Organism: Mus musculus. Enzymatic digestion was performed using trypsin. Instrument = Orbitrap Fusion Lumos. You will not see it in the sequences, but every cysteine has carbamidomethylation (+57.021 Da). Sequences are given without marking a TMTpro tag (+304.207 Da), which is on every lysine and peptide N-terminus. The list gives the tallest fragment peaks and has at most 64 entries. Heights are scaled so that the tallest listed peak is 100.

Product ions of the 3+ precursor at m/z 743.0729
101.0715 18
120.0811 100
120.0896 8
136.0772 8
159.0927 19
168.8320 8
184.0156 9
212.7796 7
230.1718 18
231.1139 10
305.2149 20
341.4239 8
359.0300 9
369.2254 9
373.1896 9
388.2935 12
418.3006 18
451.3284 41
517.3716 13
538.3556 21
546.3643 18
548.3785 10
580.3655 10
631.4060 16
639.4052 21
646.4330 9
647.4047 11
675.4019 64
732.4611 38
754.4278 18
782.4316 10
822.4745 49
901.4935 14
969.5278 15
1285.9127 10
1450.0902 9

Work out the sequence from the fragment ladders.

With a charge of 3+, the precursor at m/z 743.0729 amounts to 2226.197 Da as a neutral molecule.

y ladder from the C-terminus, baseline water + proton = 19.018:
y1 451.3284: +432.3106 = K(+304.21)
y2 538.3556: +87.0272 = S
y3 639.4052: +101.0496 = T
y4 754.4278: +115.0226 = D
y5 901.4935: +147.0657 = F
Remainder from the last y ion to MH+: 1325.71 = an unread stretch

Stepping through the b ions from the N-terminus, beginning from a proton (1.007):
b1 418.3006: +417.2933 = L/I with the terminal +304.21
b2 546.3643: +128.0637 = Q
b3 675.4019: +129.0376 = E
b4 822.4745: +147.0726 = F
b5 969.5278: +147.0533 = F

From b 969.5278, y 901.4935 and the neutral mass: 357.19 = an unread stretch

These singly charged ions give only part of the sequence: LQEFF<357.19>FDTSK. L = Leu or Ile.

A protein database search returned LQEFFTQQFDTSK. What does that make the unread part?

The gap of 357.19 is TQQ, calculated 357.165.
The peptide's calculated mass is 2226.182 Da.

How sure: confident
Fragment matches:
imm(Q): 101.0715
imm(F): 120.0811
whole tag: 305.2149
b1: 418.3006
y1: 451.3284
y2: 538.3556
b2: 546.3643
y3: 639.4052
a3: 647.4047
b3: 675.4019
y4: 754.4278
b4: 822.4745
y5: 901.4935
b5: 969.5278